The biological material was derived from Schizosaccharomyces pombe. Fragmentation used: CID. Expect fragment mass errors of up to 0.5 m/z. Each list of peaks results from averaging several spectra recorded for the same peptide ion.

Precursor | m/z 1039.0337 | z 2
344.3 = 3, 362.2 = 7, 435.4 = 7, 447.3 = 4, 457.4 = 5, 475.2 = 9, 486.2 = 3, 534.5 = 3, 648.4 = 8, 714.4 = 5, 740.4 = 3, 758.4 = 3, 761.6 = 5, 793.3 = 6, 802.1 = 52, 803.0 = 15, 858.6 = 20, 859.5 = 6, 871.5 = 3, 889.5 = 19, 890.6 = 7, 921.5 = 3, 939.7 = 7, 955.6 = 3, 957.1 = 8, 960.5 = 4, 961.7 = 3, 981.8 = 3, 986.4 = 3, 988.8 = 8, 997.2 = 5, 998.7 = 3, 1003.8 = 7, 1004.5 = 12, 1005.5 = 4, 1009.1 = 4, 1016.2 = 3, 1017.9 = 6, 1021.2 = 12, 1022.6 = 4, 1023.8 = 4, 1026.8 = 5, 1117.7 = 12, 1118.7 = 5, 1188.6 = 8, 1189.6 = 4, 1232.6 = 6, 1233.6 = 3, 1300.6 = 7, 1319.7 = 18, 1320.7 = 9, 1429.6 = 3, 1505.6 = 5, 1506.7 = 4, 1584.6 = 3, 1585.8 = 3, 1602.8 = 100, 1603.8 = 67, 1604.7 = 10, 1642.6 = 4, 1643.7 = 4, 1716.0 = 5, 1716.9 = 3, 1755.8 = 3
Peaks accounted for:
y3	435.4
y4	534.5
y5	648.4
y6	761.6
y7	889.5
y8	1004.5
y9	1117.7
y10	1232.6
y11	1319.7
y14	1602.8
y14^2	802.1
y15	1716.0
y15^2	858.6
b3	362.2
b4	475.2
b7	758.4
b9	960.5
b11	1188.6
b13	1429.6
b16	1755.8
y7-H2O	871.5
y14-NH3	1585.8
b3-H2O	344.3
b4-H2O	457.4
b7-H2O	740.4
a4	447.3
y7+i	890.6
y8+i	1005.5
y9+i	1118.7
b11+i	1189.6
y10+i	1233.6
y11+i	1320.7
y14+i	1603.8
y15+i	1716.9
Call: TPYLPGESDLDQLNVIFR
Confidence in the match: confident
Could also be: none close
Calculated monoisotopic mass: 2076.0528 Da
Bonds covered: 12 of 17
Protein's organism: Schizosaccharomyces pombe
Residues the ladder does not order: T1-Y3, P5-E7, F17-R18